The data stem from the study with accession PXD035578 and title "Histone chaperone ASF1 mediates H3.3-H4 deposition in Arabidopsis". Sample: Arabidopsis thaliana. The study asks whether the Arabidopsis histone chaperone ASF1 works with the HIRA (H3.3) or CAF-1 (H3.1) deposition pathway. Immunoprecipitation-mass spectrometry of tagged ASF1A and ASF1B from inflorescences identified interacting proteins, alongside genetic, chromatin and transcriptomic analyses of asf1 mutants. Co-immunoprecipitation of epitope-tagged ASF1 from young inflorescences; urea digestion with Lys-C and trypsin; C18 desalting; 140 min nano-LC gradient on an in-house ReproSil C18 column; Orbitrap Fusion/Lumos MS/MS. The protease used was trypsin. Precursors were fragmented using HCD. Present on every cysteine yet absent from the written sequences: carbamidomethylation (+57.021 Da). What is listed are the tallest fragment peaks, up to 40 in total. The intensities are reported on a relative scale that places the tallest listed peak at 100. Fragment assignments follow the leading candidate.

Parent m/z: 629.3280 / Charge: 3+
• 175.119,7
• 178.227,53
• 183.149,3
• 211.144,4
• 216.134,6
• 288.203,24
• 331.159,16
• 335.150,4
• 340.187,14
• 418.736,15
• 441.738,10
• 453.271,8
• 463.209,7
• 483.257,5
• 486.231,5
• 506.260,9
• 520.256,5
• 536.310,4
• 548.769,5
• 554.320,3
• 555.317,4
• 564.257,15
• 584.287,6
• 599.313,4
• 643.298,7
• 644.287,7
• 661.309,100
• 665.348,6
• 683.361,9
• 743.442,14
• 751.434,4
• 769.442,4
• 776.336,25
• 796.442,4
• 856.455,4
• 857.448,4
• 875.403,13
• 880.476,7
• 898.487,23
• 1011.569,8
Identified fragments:
175.119	y1
335.150	y2
463.209	y3
564.257	y4
661.309	y5
331.159	y5^2+
776.336	y6
875.403	y7
216.134	b2
555.317	b5
769.442	b7
898.487	b8
1011.569	b9
643.298	y5-H2O
644.287	y5-NH3
486.231	y8-NH3^2+
751.434	b7-H2O
880.476	b8-H2O
183.149	internal PL-CO
211.144	internal PL
340.187	internal PLE
453.271	internal PLEL
554.320	internal PLELT
683.361	internal PLELTE
Peptide call: SKPLELTEIVDPTQCR, 0.99
Theoretical neutral mass: 1884.9615 Da | Precursor error: +0.3 ppm | Share of listed intensity explained: 64% | Backbone bonds with an ion: 11 of 15 | Order taken from the database: S1-K2, P3-E5, L6-T7